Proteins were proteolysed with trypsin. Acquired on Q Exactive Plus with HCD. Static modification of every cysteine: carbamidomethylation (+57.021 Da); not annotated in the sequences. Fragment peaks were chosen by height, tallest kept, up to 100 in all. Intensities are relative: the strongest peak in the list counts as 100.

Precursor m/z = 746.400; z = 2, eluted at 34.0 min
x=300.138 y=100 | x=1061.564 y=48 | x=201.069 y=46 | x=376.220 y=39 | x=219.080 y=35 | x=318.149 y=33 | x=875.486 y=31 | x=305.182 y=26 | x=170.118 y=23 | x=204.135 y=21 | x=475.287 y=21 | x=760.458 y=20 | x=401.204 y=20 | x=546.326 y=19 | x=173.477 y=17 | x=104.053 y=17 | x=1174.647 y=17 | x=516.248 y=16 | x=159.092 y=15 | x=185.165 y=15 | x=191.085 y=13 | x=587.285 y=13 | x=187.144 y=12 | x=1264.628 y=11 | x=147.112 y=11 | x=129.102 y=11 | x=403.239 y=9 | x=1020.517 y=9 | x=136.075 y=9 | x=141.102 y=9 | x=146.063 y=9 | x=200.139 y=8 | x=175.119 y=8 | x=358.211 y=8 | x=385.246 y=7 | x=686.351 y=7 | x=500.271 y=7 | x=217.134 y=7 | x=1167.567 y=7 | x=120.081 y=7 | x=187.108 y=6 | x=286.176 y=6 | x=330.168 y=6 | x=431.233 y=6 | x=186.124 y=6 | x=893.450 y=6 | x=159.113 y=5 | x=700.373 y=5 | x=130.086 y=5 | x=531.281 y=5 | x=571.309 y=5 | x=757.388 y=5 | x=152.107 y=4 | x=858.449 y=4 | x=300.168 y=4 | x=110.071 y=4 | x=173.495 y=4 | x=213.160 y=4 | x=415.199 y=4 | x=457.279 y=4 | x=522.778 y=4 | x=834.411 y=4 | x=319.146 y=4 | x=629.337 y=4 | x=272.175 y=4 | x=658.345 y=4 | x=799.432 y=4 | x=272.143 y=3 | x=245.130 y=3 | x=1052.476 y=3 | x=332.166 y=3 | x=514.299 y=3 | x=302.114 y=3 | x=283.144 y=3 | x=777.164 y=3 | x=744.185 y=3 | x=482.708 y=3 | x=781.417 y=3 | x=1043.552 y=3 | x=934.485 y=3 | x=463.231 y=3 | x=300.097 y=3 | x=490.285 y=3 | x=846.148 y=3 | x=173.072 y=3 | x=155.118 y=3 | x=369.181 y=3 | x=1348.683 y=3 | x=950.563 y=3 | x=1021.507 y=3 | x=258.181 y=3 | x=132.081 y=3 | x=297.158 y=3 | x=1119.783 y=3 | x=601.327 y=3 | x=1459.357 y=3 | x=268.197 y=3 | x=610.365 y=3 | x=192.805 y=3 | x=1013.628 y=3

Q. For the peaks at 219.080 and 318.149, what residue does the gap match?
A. gap=99.069; residue=valine (V); residue mass=99.068

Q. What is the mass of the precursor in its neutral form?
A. Subtract 1.00728 from the m/z and multiply the result by 2: 1490.785 Da.

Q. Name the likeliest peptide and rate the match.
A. MSVIWDK(+86.04)AVATGK
Est. probability: 90%
Other candidates: none in contention

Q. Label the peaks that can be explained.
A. 104.053 is imm M | 129.102 is y1-H2O | 130.086 is y1-NH3 | 147.112 is y1 | 159.092 is imm W | 185.165 is internal-VI-CO | 186.124 is y2-H2O | 187.108 is y2-NH3 | 191.085 is a2 | 201.069 is b2-H2O | 204.135 is y2 | 213.160 is internal-VI | 219.080 is b2 | 258.181 is internal-K(+86.04)A-CO | 272.175 is internal-IW-CO | 286.176 is internal-K(+86.04)A | 300.138 is b3-H2O | 300.168 is internal-IW | 302.114 is internal-WD | 305.182 is y3 | 318.149 is b3 | 330.168 is internal-DK(+86.04) | 358.211 is y4-H2O | 376.220 is y4 | 385.246 is internal-K(+86.04)AV | 401.204 is internal-DK(+86.04)A | 403.239 is a4 | 415.199 is internal-IWD | 431.233 is b4 | 457.279 is y5-H2O | 475.287 is y5 | 500.271 is internal-DK(+86.04)AV | 516.248 is internal-WDK(+86.04) | 522.778 is y9-NH3^2+ | 531.281 is y9^2+ | 546.326 is y6 | 587.285 is internal-WDK(+86.04)A | 760.458 is y7 | 875.486 is y8 | 1043.552 is y9-H2O | 1061.564 is y9 | 1174.647 is y10

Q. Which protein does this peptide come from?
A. Dihydropyrimidinase-related protein 3 (Dpysl3, Q62188), residues 362 to 374.

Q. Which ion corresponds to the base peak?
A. m/z 300.138, ion b3-H2O, the first 3 residues (MSV), charge 1+ after loss of water.

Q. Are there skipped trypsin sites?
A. Count: 0.

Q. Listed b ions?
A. b2, b3 and b4.